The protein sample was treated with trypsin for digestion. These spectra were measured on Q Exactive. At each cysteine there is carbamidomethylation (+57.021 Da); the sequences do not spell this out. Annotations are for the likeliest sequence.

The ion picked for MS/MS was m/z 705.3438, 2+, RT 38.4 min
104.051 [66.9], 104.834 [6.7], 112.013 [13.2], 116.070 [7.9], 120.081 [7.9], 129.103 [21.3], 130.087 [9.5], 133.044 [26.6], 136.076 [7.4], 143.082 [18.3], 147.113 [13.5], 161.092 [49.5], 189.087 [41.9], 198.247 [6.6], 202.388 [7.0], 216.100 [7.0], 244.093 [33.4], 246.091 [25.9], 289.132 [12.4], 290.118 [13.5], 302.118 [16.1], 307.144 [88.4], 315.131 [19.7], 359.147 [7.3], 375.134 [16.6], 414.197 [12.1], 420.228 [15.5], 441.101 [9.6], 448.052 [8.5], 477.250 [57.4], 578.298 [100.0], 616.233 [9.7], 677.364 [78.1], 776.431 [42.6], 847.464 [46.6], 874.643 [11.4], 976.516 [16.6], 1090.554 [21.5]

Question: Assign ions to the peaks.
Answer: 104.05 [immonium M] | 129.10 [y1-H2O+] | 130.09 [y1-NH3+] | 133.04 [immonium C(cam)] | 147.11 [y1+] | 161.09 [a2+] | 189.09 [b2+] | 216.10 [int. NE-CO] | 244.09 [int. NE] | 246.09 [int. MN] | 289.13 [y2-H2O+] | 290.12 [y2-NH3+] | 302.12 [b3-H2O+] | 307.14 [y2+] | 315.13 [int. NEA] | 375.13 [int. MNE] | 414.20 [int. NEAV] | 420.23 [y3+] | 477.25 [y4+] | 578.30 [y5+] | 616.23 [b6-H2O+] | 677.36 [y6+] | 776.43 [y7+] | 847.46 [y8+] | 976.52 [y9+] | 1090.55 [y10+]

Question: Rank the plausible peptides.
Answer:
1) TSMNEAVVTGLCK, probability 99%

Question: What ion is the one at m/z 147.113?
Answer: m/z 147.113 is labelled y1+, which refers to the last residue (K), charge 1+.

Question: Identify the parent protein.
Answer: Acetyl-coenzyme A carboxylase carboxyl transferase subunit beta (accD, S6A8V7, Treponema pedis), residues 75 to 87.

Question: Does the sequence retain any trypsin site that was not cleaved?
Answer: None.